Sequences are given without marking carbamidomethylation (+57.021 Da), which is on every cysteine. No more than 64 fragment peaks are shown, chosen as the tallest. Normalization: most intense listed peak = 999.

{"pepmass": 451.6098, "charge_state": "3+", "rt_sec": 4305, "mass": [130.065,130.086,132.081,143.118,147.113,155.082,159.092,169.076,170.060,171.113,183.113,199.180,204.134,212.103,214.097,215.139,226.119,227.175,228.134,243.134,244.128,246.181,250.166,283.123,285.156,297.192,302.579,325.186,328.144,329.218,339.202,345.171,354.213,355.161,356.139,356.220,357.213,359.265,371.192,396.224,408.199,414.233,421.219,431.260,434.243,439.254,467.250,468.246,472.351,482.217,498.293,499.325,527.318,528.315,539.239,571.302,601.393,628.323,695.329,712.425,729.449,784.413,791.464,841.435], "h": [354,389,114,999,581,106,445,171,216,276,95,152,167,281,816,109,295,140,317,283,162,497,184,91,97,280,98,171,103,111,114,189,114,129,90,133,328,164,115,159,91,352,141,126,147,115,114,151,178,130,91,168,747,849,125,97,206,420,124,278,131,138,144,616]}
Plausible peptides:
  GIKDLPQELIVK - secure, 99%
Mass error: +0.1 ppm; Share of listed intensity explained: 40%; Cleavages seen: 9 of 11; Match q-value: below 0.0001; Species: Cajanus cajan; Order not fixed by the main ion series: G1-I2, K3-D4
Assigned peaks: y1-NH3 at 130.086, a2 at 143.118, y1 at 147.113, b2 at 171.113, y2 at 246.181, int(LPQ) at 339.202, int(PQE) at 355.161, y6-H2O^2 at 356.220, int(IKD) at 357.213, y3 at 359.265, int(QEL) at 371.192, b4-H2O at 396.224, b4 at 414.233, int(LPQE) at 468.246, y4 at 472.351, a5 at 499.325, b5 at 527.318, y5 at 601.393, y6-NH3 at 712.425, y6 at 729.449
Likely interfering peptide: GGILGLGGVGHMGVK (3+, m/z 451.26): b3 at 228.134, y4 at 434.243, y5 at 571.302, y6 at 628.323, y8 at 784.413, y9 at 841.435

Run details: The origin of the sample is Cajanus cajan. Sample conditions: material: leaf. The enzyme used for digestion was trypsin. MS instrument: Q Exactive HF.